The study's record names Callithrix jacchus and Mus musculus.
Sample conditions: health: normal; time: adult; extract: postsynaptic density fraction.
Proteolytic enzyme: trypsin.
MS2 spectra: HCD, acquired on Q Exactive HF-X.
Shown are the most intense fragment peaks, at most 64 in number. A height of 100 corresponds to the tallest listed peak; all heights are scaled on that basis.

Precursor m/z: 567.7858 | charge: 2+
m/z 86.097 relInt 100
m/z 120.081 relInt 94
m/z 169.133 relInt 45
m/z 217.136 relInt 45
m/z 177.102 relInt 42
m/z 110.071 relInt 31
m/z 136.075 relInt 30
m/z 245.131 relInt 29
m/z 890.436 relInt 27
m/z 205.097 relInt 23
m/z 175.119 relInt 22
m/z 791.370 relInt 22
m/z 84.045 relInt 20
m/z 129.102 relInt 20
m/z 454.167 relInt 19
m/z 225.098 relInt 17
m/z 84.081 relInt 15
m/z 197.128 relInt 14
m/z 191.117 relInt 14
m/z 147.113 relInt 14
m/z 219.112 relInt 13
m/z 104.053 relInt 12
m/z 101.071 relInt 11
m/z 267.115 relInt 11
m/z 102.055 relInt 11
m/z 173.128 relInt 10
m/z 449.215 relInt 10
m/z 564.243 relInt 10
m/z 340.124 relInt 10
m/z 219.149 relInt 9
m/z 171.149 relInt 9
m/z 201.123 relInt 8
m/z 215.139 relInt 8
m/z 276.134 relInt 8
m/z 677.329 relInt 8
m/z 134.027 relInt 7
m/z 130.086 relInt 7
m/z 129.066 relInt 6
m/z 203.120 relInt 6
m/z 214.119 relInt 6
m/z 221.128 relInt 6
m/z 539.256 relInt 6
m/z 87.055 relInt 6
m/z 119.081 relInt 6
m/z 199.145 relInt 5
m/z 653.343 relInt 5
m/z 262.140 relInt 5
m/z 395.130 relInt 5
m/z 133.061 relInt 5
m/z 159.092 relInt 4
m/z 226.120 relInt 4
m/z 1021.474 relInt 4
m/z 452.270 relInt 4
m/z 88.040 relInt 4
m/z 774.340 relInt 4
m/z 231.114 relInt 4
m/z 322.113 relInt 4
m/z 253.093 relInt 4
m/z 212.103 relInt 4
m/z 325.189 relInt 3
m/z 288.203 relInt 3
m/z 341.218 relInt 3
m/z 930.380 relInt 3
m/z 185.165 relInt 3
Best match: LMVNLDC(cm)IR [99%]
Elemental formula: C47H83N13O15S2; Error: -0.2 ppm; Matched intensity: 33%; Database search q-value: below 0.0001
Marked peaks: immonium L/I (86.10) | immonium N (87.06) | immonium D (88.04) | immonium M (104.05) | y1 (175.12) | a2 (217.14) | b2 (245.13) | y2 (288.20) | y3 (449.22) | y4 (564.24) | y5 (677.33) | y6-NH3 (774.34) | y6 (791.37) | y7 (890.44) | y8 (1021.47)